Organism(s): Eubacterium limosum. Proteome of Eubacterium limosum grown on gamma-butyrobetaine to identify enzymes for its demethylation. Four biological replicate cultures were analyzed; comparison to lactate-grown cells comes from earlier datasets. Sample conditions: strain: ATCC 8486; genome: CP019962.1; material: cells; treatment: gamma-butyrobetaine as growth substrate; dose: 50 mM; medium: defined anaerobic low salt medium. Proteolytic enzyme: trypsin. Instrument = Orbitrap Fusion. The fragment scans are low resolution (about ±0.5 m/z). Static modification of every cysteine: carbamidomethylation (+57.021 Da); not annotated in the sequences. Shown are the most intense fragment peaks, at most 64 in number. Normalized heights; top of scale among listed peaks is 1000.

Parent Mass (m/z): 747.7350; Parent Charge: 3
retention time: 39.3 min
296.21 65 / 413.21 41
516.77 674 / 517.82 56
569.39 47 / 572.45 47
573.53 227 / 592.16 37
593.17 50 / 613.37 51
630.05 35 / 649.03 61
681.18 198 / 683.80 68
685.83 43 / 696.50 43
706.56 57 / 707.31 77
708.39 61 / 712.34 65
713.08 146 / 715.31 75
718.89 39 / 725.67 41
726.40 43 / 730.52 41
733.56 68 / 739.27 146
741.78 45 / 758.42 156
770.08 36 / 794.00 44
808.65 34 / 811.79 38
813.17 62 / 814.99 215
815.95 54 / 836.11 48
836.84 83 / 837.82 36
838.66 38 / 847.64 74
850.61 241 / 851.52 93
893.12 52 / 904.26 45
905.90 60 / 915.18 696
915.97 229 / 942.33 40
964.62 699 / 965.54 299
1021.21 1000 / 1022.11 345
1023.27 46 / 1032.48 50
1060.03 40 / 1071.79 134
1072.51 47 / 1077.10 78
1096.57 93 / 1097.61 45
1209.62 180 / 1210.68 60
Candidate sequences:
1. VTIVEALEQILPN(deam)EDKDVSK 0.90
Modified residues: deamidation on N13
Formula: C98H165N23O36
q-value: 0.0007
Measured neutral mass: 2240.183 Da
Ion assignments: b3-H2O 296.21 | b4 413.21 | y9^2 516.77 | y10^2 573.53 | b6 613.37 | y11^2 630.05 | y18^3 681.18 | b7 726.40 | y13^2 758.42 | y14^2 814.99 | y15^2 850.61 | y16^2 915.18 | y17^2 964.62 | y18^2 1021.21 | y9 1032.48 | y19^2 1071.79 | b10 1096.57 | b10 13C 1097.61 | b11 1209.62 | b11 13C 1210.68